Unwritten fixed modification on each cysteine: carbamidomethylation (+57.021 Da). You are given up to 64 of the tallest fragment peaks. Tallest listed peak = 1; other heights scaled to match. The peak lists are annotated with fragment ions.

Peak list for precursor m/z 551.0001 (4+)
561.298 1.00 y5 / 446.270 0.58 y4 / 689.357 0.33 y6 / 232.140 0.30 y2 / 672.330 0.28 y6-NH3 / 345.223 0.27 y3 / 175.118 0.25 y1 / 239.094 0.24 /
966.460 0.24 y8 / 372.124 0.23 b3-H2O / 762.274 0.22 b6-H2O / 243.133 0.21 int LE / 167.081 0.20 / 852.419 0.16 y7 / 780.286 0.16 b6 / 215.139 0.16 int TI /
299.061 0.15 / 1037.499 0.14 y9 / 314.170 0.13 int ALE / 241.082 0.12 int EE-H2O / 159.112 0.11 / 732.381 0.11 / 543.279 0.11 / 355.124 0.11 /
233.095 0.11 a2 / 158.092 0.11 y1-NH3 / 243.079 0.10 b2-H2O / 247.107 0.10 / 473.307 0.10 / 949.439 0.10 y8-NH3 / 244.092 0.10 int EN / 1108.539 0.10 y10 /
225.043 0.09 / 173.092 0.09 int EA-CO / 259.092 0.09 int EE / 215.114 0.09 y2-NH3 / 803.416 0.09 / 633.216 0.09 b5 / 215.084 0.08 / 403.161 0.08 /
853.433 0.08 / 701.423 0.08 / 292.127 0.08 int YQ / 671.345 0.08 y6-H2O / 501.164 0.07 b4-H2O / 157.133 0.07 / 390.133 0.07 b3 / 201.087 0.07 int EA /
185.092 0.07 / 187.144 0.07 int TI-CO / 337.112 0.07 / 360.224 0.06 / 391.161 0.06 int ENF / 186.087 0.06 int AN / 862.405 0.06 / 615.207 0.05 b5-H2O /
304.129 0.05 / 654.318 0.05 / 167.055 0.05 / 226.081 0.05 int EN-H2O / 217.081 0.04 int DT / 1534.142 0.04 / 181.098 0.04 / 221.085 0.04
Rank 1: EMEENFALEAANYQDTIGR
Confidence: 99%
Not ruled out: nothing close
Chemical formula: C93H141N25O35S
Calculated monoisotopic mass: 2199.9743 Da
Error: -1.3 ppm
Cleavages seen: 13 of 18
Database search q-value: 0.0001
From protein: Vimentin (Vim, P31000)
Location: 346-364
Organism: Rattus norvegicus
Neutral mass: 2199.971 Da

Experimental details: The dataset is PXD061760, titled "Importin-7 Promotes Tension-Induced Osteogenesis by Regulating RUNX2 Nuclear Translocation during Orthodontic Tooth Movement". Sample source (organism): Rattus norvegicus. Sample details: material: bone marrow mesenchymal stem cells (lysate); pull-down: anti-IPO7 antibody; extract: immunoprecipitate. Proteolysis: trypsin. Analysis was carried out on Q Exactive. The peak lists were processed by MaxQuant, which moves fragments of known charge to their 1+ m/z.